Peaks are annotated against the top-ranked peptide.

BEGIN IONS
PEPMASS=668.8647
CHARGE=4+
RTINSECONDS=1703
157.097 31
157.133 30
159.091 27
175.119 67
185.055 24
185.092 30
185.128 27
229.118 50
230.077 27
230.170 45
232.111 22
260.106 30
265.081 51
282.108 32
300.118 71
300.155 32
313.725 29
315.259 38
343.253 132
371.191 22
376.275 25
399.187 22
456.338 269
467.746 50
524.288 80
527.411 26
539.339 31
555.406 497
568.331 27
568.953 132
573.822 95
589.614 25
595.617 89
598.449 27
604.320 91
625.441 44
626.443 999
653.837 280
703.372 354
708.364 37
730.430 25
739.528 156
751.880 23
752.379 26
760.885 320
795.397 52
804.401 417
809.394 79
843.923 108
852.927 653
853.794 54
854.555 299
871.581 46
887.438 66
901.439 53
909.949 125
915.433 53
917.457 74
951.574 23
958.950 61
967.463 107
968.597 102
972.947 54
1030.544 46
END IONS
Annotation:
175.119 → y1
604.320 → y5
467.746 → y8++
524.288 → y9++
573.822 → y10++
653.837 → y11++
703.372 → y12++
760.885 → y13++
804.401 → y14++
852.927 → y15++
568.953 → y15+++
909.949 → y16++
967.463 → y17++
343.253 → b1
456.338 → b2
555.406 → b3
626.443 → b4
739.528 → b5
854.555 → b6
968.597 → b7
917.457 → y8-NH3
1030.544 → y9-NH3
751.880 → y13-H2O++
752.379 → y13-NH3++
795.397 → y14-H2O++
843.923 → y15-H2O++
901.439 → y16-NH3++
958.950 → y17-NH3++
951.574 → b7-NH3
315.259 → a1
527.411 → a3
598.449 → a4
157.097 → PS-CO internal
157.133 → AI-CO internal
185.092 → PS internal
185.128 → AI internal
229.118 → ID internal
230.077 → DN internal
232.111 → VC[Carbamidomethyl]-CO internal
260.106 → VC[Carbamidomethyl] internal
282.108 → PSD-H2O internal
300.118 → PSD internal
300.155 → AID internal
399.187 → PSDV internal
230.170 → whole tag
Best candidate: [TMT6plex]-IIVAIDNPSDVC[Carbamidomethyl]VISSRPFGQR
How sure: confident, 99%
Modified residues: a TMT 6/10/11-plex tag on the N-terminus and carbamidomethylation on C12; Formula: C114[13C]4H195N32[15N]O35S; Monoisotopic mass: 2671.4319 Da; Error: -0.8 ppm; Observed mass: 2671.430 Da

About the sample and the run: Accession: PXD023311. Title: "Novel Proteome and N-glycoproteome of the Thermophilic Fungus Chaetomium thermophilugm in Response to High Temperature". The sample was prepared from Thermochaetoides thermophila. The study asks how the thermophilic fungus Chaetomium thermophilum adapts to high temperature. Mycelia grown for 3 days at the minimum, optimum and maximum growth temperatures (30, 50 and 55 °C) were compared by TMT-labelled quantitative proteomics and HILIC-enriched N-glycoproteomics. Sample conditions: strain: CGMCC 3.17990; material: mycelium; medium: CCM medium; time: 3 days growth; temperature: 30, 50 and 55 °C mixed in one TMT set; fraction: 4. Cleavage enzyme: trypsin. Spectra from Q Exactive Plus, fragmentation method HCD.